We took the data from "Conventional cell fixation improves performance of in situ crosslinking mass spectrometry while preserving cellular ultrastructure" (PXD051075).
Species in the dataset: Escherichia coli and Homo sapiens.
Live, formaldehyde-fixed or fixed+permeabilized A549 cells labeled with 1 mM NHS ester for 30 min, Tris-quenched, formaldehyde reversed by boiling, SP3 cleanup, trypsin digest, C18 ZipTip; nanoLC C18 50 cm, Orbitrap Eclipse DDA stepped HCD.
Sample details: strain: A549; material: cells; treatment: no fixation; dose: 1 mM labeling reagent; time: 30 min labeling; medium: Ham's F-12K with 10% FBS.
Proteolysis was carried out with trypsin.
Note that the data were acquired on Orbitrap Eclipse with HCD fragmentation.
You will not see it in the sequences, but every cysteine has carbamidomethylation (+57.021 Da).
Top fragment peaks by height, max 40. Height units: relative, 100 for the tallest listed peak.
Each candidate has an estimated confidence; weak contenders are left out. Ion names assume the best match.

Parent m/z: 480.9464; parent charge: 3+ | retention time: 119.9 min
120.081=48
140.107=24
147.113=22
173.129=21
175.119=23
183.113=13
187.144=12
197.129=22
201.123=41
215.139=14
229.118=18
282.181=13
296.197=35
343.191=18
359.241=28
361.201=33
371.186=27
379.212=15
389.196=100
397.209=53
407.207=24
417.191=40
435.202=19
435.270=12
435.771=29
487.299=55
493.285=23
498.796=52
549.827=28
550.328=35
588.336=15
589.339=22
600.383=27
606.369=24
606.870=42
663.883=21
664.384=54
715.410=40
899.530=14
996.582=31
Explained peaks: 175.12 = y1 +R; 359.24 = y3 +LA; 487.30 = y4 +Q; 600.38 = y5 +I; 715.41 = y6 +D; 899.53 = y7 +K[+56.0262]; 996.58 = y8 +P; 498.80 = y8^2+; 201.12 = b2 +VT; 183.11 = b2-H2O; 296.20 = b3-H2O; 589.34 = b10-H2O^2+; 173.13 = a2; 397.21 = int PK[+56.0262]D
Match: VTIMPK[+56.0262]DIQLAR
Confidence: 90%
Other contenders: none in contention
Calculated mass: 1439.8170 Da
Explained intensity: 38%
Cleavages seen: 8 of 11
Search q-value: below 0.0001